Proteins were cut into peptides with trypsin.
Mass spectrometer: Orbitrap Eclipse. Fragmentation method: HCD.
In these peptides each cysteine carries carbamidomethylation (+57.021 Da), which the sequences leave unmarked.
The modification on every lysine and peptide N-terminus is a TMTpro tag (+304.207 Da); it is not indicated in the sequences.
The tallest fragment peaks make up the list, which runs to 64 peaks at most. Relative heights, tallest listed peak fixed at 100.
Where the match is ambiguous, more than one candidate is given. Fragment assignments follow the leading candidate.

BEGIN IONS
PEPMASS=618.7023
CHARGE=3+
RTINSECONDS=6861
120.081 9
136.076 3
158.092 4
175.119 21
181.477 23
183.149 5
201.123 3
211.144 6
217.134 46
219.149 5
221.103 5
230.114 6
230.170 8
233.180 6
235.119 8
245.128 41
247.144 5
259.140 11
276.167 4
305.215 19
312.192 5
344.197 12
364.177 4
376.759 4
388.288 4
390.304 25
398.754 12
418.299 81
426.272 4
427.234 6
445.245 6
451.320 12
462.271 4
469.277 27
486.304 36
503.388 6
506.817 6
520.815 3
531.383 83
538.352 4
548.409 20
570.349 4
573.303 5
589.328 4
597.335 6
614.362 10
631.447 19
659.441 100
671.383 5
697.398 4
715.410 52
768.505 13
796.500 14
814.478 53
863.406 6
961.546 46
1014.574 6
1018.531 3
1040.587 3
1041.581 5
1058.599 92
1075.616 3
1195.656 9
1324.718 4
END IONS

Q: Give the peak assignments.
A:
| m/z | ion |
|---|---|
| 175.119 | y_1 |
| 276.167 | y_2 |
| 486.304 | y_4 |
| 614.362 | y_5 |
| 715.410 | y_6 |
| 814.478 | y_7 |
| 961.546 | y_8 |
| 1058.599 | y_9 |
| 1195.656 | y_10 |
| 418.299 | b_1 |
| 531.383 | b_2 |
| 659.441 | b_3 |
| 796.500 | b_4 |
| 398.754 | b_4++ |
| 520.815 | b_6++ |
| 570.349 | b_7++ |
| 158.092 | y_1-NH3 |
| 259.140 | y_2-NH3 |
| 469.277 | y_4-NH3 |
| 597.335 | y_5-NH3 |
| 697.398 | y_6-H2O |
| 1040.587 | y_9-H2O |
| 1041.581 | y_9-NH3 |
| 589.328 | y_10-H2O++ |
| 390.304 | a_1 |
| 503.388 | a_2 |
| 631.447 | a_3 |
| 768.505 | a_4 |
| 183.149 | internal PL-CO |
| 201.123 | internal VT |
| 211.144 | internal PL |
| 217.134 | internal PF-CO |
| 219.149 | internal FV-CO |
| 230.114 | internal TQ |
| 235.119 | internal HP |
| 245.128 | internal PF |
| 247.144 | internal FV |
| 312.192 | internal PLT |
| 344.197 | internal PFV |
| 445.245 | internal PFVT |
| 573.303 | internal PFVTQ |
| 120.081 | imm(F) |
| 305.215 | intact tag |

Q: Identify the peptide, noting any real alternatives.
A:
* LLQHPFVTQPLTR | 99%

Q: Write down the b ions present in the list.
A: b1, b2, b3, b4, b6 and b7.

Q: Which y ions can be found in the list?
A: y1, y2, y4, y5, y6, y7, y8, y9 and y10.